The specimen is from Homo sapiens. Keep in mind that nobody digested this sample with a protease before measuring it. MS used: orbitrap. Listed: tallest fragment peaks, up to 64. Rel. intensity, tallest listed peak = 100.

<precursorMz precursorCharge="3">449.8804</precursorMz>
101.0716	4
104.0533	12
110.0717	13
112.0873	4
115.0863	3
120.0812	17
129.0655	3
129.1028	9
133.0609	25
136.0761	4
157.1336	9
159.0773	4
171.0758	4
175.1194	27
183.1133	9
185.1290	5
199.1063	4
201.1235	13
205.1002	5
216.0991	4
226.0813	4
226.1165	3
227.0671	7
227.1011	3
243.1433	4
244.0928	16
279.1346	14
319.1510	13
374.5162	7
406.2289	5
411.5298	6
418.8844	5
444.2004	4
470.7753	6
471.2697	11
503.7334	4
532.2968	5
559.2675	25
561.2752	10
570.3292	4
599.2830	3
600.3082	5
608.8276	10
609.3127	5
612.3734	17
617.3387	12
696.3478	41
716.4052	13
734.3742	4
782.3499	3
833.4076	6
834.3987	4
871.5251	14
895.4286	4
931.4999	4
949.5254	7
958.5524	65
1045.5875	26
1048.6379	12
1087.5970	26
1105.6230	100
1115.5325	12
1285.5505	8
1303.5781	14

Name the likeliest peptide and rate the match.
{"MTGPQHPFYNR": "98%"}

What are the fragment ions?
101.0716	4 [immonium Q]
104.0533	12 [immonium M]
110.0717	13 [immonium H]
112.0873	4 [immonium R-NH3]
115.0863	3 [n/a]
120.0812	17 [immonium F]
129.0655	3 [n/a]
129.1028	9 [n/a]
133.0609	25 [n/a]
136.0761	4 [immonium Y]
157.1336	9 [n/a]
159.0773	4 [n/a]
171.0758	4 [n/a]
175.1194	27 [y1]
183.1133	9 [n/a]
185.1290	5 [n/a]
199.1063	4 [n/a]
201.1235	13 [n/a]
205.1002	5 [a2]
216.0991	4 [n/a]
226.0813	4 [n/a]
226.1165	3 [n/a]
227.0671	7 [n/a]
227.1011	3 [n/a]
243.1433	4 [n/a]
244.0928	16 [n/a]
279.1346	14 [n/a]
319.1510	13 [n/a]
374.5162	7 [n/a]
406.2289	5 [n/a]
411.5298	6 [n/a]
418.8844	5 [n/a]
444.2004	4 [n/a]
470.7753	6 [n/a]
471.2697	11 [n/a]
503.7334	4 [n/a]
532.2968	5 [n/a]
559.2675	25 [n/a]
561.2752	10 [n/a]
570.3292	4 [n/a]
599.2830	3 [n/a]
600.3082	5 [n/a]
608.8276	10 [n/a]
609.3127	5 [n/a]
612.3734	17 [n/a]
617.3387	12 [n/a]
696.3478	41 [y5]
716.4052	13 [n/a]
734.3742	4 [n/a]
782.3499	3 [n/a]
833.4076	6 [y6]
834.3987	4 [n/a]
871.5251	14 [n/a]
895.4286	4 [n/a]
931.4999	4 [n/a]
949.5254	7 [n/a]
958.5524	65 [n/a]
1045.5875	26 [n/a]
1048.6379	12 [n/a]
1087.5970	26 [n/a]
1105.6230	100 [n/a]
1115.5325	12 [y9]
1285.5505	8 [n/a]
1303.5781	14 [n/a]